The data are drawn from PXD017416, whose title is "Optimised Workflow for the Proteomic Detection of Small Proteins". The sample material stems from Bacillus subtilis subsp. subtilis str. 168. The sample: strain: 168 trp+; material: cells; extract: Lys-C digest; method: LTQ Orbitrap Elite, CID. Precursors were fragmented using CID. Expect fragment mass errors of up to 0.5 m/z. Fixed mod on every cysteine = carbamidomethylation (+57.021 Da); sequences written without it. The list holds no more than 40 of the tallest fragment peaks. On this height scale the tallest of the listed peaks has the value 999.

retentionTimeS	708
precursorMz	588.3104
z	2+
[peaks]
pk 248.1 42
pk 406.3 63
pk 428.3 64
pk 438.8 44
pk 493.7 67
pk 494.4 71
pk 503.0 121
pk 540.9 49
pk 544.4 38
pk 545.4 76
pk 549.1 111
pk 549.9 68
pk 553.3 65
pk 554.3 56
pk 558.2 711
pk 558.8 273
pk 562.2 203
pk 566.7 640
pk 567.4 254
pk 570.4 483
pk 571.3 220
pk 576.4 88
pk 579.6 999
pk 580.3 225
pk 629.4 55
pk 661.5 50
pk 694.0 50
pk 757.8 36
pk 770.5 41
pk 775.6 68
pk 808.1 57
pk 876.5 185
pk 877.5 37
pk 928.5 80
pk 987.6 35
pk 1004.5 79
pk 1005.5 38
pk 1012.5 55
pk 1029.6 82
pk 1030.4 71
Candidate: (+43.01)-QQTNVRSATK, 0.90
PTMs: carbamylation on the N-terminus
Chemical formula: C46H82N18O18
Mass error: +0.7 ppm
Bonds covered: 8 of 9
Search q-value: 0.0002
Neutral mass: 1174.606 Da
Order not shown by the fragments: S7-A8
Labelled peaks:
mz,ion
248.1,y2
406.3,y4
438.8,y8(2+)
503.0,y9(2+)
544.4,y5-H2O
545.4,y5-NH3
562.2,y5
579.6,precursor-H2O(2+)
580.3,precursor-NH3(2+)
661.5,y6
770.5,b6
775.6,y7
876.5,y8
877.5,y8+i
928.5,b8
987.6,y9-NH3
1004.5,y9
1005.5,y9+i
1012.5,b9-NH3
1029.6,b9